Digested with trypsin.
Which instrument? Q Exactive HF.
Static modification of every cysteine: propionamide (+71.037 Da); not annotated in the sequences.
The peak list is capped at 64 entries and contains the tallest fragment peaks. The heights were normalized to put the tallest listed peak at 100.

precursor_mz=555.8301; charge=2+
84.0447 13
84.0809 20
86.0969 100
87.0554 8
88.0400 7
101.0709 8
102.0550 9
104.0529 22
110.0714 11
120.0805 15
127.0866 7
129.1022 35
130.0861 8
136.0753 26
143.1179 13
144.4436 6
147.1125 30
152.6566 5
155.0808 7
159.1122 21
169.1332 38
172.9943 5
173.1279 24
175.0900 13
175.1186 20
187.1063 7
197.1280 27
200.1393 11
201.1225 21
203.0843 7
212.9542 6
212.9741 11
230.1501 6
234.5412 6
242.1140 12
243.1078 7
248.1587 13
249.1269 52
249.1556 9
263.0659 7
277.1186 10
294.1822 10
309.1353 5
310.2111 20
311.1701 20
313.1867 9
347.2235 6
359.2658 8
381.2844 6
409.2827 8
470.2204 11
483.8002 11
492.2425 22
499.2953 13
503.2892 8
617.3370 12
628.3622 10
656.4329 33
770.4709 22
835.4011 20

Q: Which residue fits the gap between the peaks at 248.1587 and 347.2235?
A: The gap comes to 99.0648. The residue that fits is valine (V), residue mass 99.0684.

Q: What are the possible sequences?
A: {"SGPVNPVLVTK": "high"}

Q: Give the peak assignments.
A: 84.0809 -> K-NH3 immonium; 86.0969 -> L/I immonium; 87.0554 -> N immonium; 129.1022 -> y1-H2O; 130.0861 -> y1-NH3; 147.1125 -> y1; 230.1501 -> y2-H2O; 242.1140 -> b3; 248.1587 -> y2; 310.2111 -> int PVL; 311.1701 -> int PVN; 347.2235 -> y3; 483.8002 -> y9++; 656.4329 -> y6; 770.4709 -> y7